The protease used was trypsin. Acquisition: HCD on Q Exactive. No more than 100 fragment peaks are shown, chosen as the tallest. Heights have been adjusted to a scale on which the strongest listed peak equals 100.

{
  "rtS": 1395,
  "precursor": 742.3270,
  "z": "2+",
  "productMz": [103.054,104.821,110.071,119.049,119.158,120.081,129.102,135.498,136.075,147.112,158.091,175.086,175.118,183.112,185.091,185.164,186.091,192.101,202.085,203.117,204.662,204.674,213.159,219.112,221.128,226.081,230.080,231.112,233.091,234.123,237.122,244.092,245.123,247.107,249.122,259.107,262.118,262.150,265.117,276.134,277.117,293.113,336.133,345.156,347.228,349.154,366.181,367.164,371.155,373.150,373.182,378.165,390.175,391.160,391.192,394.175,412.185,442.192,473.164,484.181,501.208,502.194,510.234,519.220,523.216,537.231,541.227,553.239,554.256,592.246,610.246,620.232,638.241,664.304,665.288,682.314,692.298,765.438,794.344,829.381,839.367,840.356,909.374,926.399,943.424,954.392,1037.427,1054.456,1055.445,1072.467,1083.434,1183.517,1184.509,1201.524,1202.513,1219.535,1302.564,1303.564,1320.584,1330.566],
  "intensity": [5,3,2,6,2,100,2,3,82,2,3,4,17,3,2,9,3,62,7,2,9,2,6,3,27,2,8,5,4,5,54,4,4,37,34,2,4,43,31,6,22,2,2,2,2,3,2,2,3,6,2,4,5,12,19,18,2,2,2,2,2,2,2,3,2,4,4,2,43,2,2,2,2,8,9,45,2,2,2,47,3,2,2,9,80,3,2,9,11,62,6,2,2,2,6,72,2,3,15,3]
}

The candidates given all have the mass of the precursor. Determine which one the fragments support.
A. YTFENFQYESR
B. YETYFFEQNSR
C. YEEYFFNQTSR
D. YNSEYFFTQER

Answer A: YTFENFQYESR.

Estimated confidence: 0.99
Fragment annotation: {"F immonium": 120.081, "Y immonium": 136.075, "y1-NH3": 158.091, "y1": 175.118, "int(TF-CO)": 221.128, "int(EN-H2O)": 226.081, "int(TF-H2O)": 231.112, "int(NF-CO)": 234.123, "a2": 237.122, "int(EN)": 244.092, "y2-NH3": 245.123, "b2-H2O": 247.107, "int(TF)": 249.122, "int(FE-H2O)": 259.107, "int(NF)": 262.118, "y2": 262.150, "b2": 265.117, "int(FQ)": 276.134, "int(FE)": 277.117, "int(YE)": 293.113, "int(FEN-H2O)": 373.150, "y3-H2O": 373.182, "int(TFE)": 378.165, "int(NFQ)": 390.175, "int(FEN)": 391.160, "y3": 391.192, "b3-H2O": 394.175, "b3": 412.185, "int(ENFQ)": 519.220, "b4-H2O": 523.216, "y4-NH3": 537.231, "b4": 541.227, "int(NFQY)": 553.239, "y4": 554.256, "b5-NH3": 638.241, "y5-H2O": 664.304, "y5-NH3": 665.288, "y5": 682.314, "y6": 829.381, "y7-NH3": 926.399, "y7": 943.424, "y8-H2O": 1054.456, "y8-NH3": 1055.445, "y8": 1072.467, "y9-H2O": 1201.524, "y9-NH3": 1202.513, "y9": 1219.535, "y10-H2O": 1302.564, "y10-NH3": 1303.564, "y10": 1320.584}